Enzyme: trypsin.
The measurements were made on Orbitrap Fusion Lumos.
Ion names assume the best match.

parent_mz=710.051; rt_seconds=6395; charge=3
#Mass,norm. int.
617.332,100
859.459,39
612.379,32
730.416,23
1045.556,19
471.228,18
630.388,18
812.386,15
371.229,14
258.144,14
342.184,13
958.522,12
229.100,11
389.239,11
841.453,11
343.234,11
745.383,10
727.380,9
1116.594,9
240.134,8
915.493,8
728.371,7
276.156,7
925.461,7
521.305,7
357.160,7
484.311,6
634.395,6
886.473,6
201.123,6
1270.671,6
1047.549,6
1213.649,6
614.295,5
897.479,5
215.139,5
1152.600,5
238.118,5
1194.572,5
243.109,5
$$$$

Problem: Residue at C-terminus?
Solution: Lysine, K.

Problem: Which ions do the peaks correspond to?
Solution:
276.156 y2
389.239 y3
617.332 y5
730.416 y6
859.459 y7
958.522 y8
1045.556 y9
1116.594 y10
1213.649 y11
1270.671 y12
201.123 b2
258.144 b3
371.229 b4
484.311 b5
915.493 b9
841.453 y7-18
240.134 b3-18
727.380 b7-18
897.479 b9-18
1152.600 b12-18
343.234 a4
215.139 int TI
229.100 int PM
342.184 int IPM
471.228 int EIPM

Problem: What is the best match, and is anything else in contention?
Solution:
#1 LSGIIC(cam)TIGPASVEIPMIEK (prob. 0.99)

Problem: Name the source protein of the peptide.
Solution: Pyruvate kinase (g.17756, A0A1B6F736, Cuerna arida), residues 106 to 125 (not unique: other genes encoding it, 4).

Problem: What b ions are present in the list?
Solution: b2, b3, b4, b5 and b9.

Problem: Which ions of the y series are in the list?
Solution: y2, y3, y5, y6, y7, y8, y9, y10, y11 and y12.